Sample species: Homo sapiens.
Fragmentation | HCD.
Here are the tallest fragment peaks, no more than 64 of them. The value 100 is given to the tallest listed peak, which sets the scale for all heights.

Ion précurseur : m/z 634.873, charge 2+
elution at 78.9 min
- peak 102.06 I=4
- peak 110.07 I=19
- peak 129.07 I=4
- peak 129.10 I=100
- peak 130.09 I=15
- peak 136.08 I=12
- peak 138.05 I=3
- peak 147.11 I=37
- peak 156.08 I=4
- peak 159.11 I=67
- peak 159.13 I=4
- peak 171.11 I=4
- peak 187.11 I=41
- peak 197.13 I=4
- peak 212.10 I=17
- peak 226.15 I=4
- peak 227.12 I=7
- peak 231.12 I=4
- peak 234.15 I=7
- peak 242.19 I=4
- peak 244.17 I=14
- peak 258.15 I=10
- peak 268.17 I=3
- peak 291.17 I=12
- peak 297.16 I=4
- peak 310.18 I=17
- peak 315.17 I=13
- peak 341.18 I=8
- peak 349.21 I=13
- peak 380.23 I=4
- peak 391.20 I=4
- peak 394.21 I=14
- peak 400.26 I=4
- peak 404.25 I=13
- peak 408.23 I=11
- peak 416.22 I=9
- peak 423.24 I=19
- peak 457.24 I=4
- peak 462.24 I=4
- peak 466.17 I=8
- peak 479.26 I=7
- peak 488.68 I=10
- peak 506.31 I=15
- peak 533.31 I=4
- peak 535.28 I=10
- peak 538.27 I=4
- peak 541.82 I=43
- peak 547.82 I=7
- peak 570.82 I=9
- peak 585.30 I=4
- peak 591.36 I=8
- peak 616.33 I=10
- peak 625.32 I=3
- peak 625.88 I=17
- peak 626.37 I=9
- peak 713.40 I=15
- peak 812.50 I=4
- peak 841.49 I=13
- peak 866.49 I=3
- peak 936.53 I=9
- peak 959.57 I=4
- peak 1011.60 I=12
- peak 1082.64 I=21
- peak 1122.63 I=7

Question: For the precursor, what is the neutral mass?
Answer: Result 1267.731 Da; calc: (m/z − 1.00728) × 2.

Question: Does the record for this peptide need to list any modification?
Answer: The answer is no.

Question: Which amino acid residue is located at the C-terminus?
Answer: K = lysine.

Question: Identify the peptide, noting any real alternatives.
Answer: {"SVAGLKKQFYK": "very high, 99%"}

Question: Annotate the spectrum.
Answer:
internal AG 129.07
y1-H2O 129.10
y1-NH3 130.09
imm Y 136.08
y1 147.11
a2 159.11
internal VA 171.11
b2 187.11
internal LK 242.19
b3 258.15
b4-H2O 297.16
y2 310.18
b4 315.17
y3 457.24
y8++ 506.31
y9-NH3++ 533.31
y9++ 541.82
y4 585.30
y10++ 591.36
prec-NH3++ 626.37
y5 713.40
b8 812.50
y6 841.49
b9 959.57
y8 1011.60
y9 1082.64
b10 1122.63

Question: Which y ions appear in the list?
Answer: y1, y2, y3, y4, y5, y6, y8, y9 and y10.

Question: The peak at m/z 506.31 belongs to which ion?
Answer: m/z 506.31 represents y8++, namely the last 8 residues (GLKKQFYK), charge 2+.

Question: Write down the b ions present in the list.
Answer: b2, b3, b4, b8, b9 and b10.

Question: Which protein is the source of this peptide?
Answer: Endophilin-A2 (SH3GL1, Q99961), residues 2 to 12.